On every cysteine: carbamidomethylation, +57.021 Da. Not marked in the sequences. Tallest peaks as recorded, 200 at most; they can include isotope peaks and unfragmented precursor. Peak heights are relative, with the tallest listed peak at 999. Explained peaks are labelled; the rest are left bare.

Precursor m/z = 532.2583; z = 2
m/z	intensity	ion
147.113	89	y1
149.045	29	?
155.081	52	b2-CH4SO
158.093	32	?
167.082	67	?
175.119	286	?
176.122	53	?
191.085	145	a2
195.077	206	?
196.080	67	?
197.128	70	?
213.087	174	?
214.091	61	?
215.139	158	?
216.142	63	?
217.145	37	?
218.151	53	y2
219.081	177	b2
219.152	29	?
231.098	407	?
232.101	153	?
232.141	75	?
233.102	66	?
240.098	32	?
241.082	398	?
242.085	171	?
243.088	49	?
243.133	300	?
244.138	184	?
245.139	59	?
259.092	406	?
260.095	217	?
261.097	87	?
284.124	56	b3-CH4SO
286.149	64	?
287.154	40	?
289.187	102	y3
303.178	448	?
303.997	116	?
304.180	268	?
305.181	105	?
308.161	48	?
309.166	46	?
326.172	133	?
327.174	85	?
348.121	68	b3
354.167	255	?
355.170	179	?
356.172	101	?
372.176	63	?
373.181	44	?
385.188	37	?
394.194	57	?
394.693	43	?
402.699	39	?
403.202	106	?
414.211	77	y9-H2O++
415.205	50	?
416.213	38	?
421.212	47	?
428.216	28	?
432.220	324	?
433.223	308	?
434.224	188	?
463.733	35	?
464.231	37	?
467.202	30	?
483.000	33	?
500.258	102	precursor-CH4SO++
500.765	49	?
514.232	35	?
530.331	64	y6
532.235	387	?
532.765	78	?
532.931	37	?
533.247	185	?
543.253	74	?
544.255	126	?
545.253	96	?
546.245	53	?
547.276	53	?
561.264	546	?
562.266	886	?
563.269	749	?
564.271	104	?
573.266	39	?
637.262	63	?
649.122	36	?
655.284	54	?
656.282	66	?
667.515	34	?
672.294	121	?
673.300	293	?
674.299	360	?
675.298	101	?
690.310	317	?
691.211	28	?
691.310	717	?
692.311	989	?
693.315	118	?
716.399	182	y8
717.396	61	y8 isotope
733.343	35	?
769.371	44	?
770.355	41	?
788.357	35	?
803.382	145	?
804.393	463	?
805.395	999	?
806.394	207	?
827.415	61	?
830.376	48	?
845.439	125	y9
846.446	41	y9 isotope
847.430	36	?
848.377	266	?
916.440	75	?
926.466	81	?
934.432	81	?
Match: M(ox)AEGEAAVAAK, probability 90%
Mods: oxidation on M1
Chemical formula: C43H74N12O17S
Calculated monoisotopic mass: 1062.5016 Da
Bonds covered: 6 of 10
Measured neutral mass: 1062.502 Da
Stretches of unproven order: M1-A2, G4-E5, A6-V8

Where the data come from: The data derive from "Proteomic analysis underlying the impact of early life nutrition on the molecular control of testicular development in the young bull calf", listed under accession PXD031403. The sample was prepared from Bos taurus. Sample details: material: testes parenchyma. Protein cleavage by trypsin. MS/MS on Q Exactive, fragmentation by HCD.